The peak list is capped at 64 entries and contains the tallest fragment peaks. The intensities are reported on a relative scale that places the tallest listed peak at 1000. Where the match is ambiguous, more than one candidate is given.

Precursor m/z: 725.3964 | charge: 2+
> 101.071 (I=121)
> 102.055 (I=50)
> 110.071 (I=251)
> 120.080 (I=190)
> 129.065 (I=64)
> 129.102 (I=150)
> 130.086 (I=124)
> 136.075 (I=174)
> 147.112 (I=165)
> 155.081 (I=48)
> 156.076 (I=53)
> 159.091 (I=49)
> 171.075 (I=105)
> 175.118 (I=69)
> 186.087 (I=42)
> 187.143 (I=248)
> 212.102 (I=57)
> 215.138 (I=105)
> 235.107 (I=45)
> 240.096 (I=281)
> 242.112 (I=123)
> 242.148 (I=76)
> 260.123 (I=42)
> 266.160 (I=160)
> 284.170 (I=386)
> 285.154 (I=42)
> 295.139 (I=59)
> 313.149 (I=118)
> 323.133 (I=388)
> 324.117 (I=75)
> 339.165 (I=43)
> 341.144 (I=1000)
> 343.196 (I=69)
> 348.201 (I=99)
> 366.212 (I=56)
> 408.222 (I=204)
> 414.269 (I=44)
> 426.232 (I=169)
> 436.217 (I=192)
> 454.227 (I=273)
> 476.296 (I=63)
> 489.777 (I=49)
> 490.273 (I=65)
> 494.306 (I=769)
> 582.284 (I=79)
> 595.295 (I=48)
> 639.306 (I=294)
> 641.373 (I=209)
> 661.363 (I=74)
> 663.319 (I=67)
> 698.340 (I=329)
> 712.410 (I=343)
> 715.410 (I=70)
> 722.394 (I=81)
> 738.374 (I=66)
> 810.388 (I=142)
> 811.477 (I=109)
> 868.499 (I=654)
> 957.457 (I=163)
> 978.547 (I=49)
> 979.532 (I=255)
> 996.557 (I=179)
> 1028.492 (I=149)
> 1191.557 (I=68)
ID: [Gln->pyro-Glu]-QQTLQGVAFPLHK (almost certain, 99%)
PTMs: cyclisation to pyroglutamate on the N-terminus; Share of listed intensity explained: 76%; Bond coverage: 10 of 12; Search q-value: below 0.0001
Peak annotations:
immonium Q 101.07
immonium H 110.07
immonium F 120.08
y1-H2O 129.10
y1-NH3 130.09
y1 147.11
internal-QG 186.09
internal-TL-CO 187.14
a2 212.10
internal-TL 215.14
b2 240.10
internal-LQ 242.15
y2-H2O 266.16
y2 284.17
internal-QGV 285.15
a3 313.15
b3-H2O 323.13
b3-NH3 324.12
b3 341.14
internal-QTL 343.20
internal-PLH 348.20
a4 426.23
b4-H2O 436.22
b4 454.23
y4-H2O 476.30
y9-NH3^2 490.27
y4 494.31
b5 582.28
b6 639.31
y5 641.37
y12-NH3^2 661.36
y6 712.41
b7 738.37
y7 811.48
y8 868.50
y9-NH3 979.53
y9 996.56
Likely interfering peptide: TSAYAFFVQTC[Carbamidomethyl]R/2 at m/z 725.84, with y1 175.12, b3 260.12, y5 663.32, y6 810.39, y7 957.46, y8 1028.49, y9 1191.56

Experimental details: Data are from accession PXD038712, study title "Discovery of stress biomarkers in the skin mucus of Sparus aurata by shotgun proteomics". This sample is of Sparus aurata origin. Enzyme: trypsin. The instrument in this experiment was Q Exactive.